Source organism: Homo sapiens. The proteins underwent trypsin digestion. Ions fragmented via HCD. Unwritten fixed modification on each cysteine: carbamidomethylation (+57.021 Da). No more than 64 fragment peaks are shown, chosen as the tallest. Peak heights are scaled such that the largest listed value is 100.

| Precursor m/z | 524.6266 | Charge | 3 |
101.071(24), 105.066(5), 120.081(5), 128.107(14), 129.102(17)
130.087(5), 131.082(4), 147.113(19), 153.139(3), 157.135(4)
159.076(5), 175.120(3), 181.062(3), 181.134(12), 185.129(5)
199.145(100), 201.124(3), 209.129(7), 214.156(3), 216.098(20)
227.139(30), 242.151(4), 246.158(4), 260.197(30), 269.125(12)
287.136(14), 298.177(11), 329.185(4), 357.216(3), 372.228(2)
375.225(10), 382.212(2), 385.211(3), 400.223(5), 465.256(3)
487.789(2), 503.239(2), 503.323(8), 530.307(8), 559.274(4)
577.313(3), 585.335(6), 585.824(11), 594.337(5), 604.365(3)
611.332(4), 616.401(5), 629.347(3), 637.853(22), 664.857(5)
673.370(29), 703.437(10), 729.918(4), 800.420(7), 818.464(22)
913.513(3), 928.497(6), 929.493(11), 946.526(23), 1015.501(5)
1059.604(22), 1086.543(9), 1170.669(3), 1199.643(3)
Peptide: (ac)-ALASQLQDSLKDLK (near certain, 99%)
PTMs: acetylation on the N-terminus | Elemental formula: C68H118N18O24 | Precursor mass error: +0.8 ppm | Intensity explained: 83% | Bonds covered: 13 of 13 | Protein: Vinculin (VCL, P18206) | Organism: Homo sapiens
Fragment matches:
101.071(24) "imm Q", 105.066(5) "?", 120.081(5) "?", 128.107(14) "?", 129.102(17) "y1-H2O"
130.087(5) "y1-NH3", 131.082(4) "internal-AS-CO", 147.113(19) "y1", 153.139(3) "?", 157.135(4) "internal-LA-CO"
159.076(5) "internal-AS", 175.120(3) "?", 181.062(3) "?", 181.134(12) "?", 185.129(5) "internal-LA"
199.145(100) "a2", 201.124(3) "internal-SL", 209.129(7) "b2-H2O", 214.156(3) "internal-QL-CO", 216.098(20) "internal-SQ"
227.139(30) "b2", 242.151(4) "internal-QL", 246.158(4) "?", 260.197(30) "y2", 269.125(12) "internal-ASQ-H2O"
287.136(14) "internal-ASQ", 298.177(11) "b3", 329.185(4) "internal-SQL", 357.216(3) "y3-H2O", 372.228(2) "?"
375.225(10) "y3", 382.212(2) "?", 385.211(3) "b4", 400.223(5) "internal-LASQ", 465.256(3) "y8-NH3²⁺"
487.789(2) "?", 503.239(2) "?", 503.323(8) "y4", 530.307(8) "y9²⁺", 559.274(4) "?"
577.313(3) "?", 585.335(6) "y10-H2O²⁺", 585.824(11) "y10-NH3²⁺", 594.337(5) "y10²⁺", 604.365(3) "?"
611.332(4) "?", 616.401(5) "y5", 629.347(3) "?", 637.853(22) "y11²⁺", 664.857(5) "y12-NH3²⁺"
673.370(29) "y12²⁺", 703.437(10) "y6", 729.918(4) "y13²⁺", 800.420(7) "?", 818.464(22) "y7"
913.513(3) "?", 928.497(6) "?", 929.493(11) "y8-NH3", 946.526(23) "y8", 1015.501(5) "?"
1059.604(22) "y9", 1086.543(9) "?", 1170.669(3) "?", 1199.643(3) "?"